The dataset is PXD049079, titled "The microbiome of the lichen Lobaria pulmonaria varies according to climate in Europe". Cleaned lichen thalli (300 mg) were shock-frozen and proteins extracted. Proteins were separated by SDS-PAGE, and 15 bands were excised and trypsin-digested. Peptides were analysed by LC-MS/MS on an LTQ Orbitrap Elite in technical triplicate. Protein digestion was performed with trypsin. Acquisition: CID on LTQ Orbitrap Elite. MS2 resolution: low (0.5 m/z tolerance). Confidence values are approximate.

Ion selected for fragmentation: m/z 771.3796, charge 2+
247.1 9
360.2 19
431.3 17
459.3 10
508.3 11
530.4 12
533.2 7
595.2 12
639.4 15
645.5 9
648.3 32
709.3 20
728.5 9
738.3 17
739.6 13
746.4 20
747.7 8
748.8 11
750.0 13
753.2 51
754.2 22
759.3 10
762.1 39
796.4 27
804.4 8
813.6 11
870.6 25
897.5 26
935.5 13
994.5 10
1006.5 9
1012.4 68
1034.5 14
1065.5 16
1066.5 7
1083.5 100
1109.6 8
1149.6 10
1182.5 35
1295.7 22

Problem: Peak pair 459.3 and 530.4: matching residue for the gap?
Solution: Peak-to-peak difference 71.1; matches alanine (A), residue mass 71.0.

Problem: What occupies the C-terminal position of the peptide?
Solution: Residue: lysine (K).

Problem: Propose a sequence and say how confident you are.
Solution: FVLVADTSNSDVM[Oxidation]K, 0.99

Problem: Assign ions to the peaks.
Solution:
247.1: b2
360.2: b3
431.3: a4
459.3: b4
508.3: y4
530.4: b5
533.2: y10-H2O++
595.2: y5
639.4: y12-H2O++
645.5: b6
648.3: y12++
709.3: y6
746.4: b7
762.1: parent-H2O++
796.4: y7
897.5: y8
1006.5: a10
1012.4: y9
1034.5: b10
1065.5: y10-H2O
1083.5: y10
1149.6: b11
1182.5: y11
1295.7: y12

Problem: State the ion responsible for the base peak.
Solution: The signal at m/z 1083.5 is annotated y10: the last 10 residues (ADTSNSDVMK), charge 1+.

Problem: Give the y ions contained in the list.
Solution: y4, y5, y6, y7, y8, y9, y10, y11 and y12.